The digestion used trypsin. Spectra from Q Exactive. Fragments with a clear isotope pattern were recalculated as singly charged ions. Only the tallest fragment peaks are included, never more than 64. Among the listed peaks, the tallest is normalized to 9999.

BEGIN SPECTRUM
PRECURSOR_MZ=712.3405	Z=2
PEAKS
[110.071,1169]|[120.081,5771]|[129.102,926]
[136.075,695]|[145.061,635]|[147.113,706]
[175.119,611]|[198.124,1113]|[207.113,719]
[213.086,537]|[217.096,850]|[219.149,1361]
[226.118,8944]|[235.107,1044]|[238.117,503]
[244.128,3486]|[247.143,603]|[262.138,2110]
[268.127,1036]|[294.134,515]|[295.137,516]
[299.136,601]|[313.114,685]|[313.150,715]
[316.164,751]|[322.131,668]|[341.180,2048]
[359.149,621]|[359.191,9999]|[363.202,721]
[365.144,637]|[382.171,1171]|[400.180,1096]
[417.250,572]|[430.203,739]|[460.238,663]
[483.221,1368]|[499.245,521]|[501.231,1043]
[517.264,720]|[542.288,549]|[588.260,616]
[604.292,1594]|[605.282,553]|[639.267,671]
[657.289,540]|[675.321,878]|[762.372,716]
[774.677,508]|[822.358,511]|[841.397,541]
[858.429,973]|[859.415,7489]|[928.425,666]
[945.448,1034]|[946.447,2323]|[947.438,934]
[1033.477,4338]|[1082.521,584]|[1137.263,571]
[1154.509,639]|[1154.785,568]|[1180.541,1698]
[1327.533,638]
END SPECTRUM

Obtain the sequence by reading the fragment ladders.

For the precursor at m/z 712.3405 in charge state 2+, the neutral mass is 1422.666 Da.

y series, C-terminal residue first, counted from water plus a proton (19.018):
y1 147.113: +128.095 = K
y2 262.138: +115.025 = a gap consistent with D
y3 359.191: +97.053 = P
y4 460.238: +101.047 = T
y5 517.264: +57.026 = G
y6 604.292: +87.028 = S
y7 675.321: +71.029 = A
y9 859.415: +184.094 = perhaps P + S (order unknown)
y10 946.447: +87.032 = S
y11 1033.477: +87.030 = S
y12 1180.541: +147.064 = F
End of the y ladder to MH+: 243.13 = perhaps D + K, or R + S (order unknown)

Starting from a proton (1.007), the b series reads from the N-terminus:
b2 145.061: +144.054 = perhaps G + S (order unknown)
b3 244.128: +99.067 = V

That gives <gap 144.054>VFSS<gap 184.094>ASGTP<gap 115.025>K; these steps do not settle the rest.

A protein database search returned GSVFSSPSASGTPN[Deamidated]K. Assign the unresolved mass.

144.054: GS, 144.053 by calculation
184.094: PS, 184.085 by calculation
115.025: N[Deamidated], 115.027 by calculation
Whole peptide: calculated 1422.663 Da, measured 1422.666.

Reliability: 0.99
Explained peaks: 147.113 is y1 +K, 262.138 is y2 +N[Deamidated], 359.191 is y3 +P, 460.238 is y4 +T, 517.264 is y5 +G, 604.292 is y6 +S, 675.321 is y7 +A, 859.415 is y9 +PS, 946.447 is y10 +S, 1033.477 is y11 +S, 1180.541 is y12 +F, 145.061 is b2 +GS, 244.128 is b3 +V, 129.102 is y1-H2O, 341.180 is y3-H2O, 499.245 is y5-H2O, 841.397 is y9-H2O, 928.425 is y10-H2O, 226.118 is b3-H2O, 207.113 is int FS-CO, 213.086 is int PN[Deamidated], 217.096 is int FS-H2O, 219.149 is int VF-CO, 235.107 is int FS, 247.143 is int VF, 400.180 is int PSASG, 501.231 is int PSASGT, 120.081 is immonium F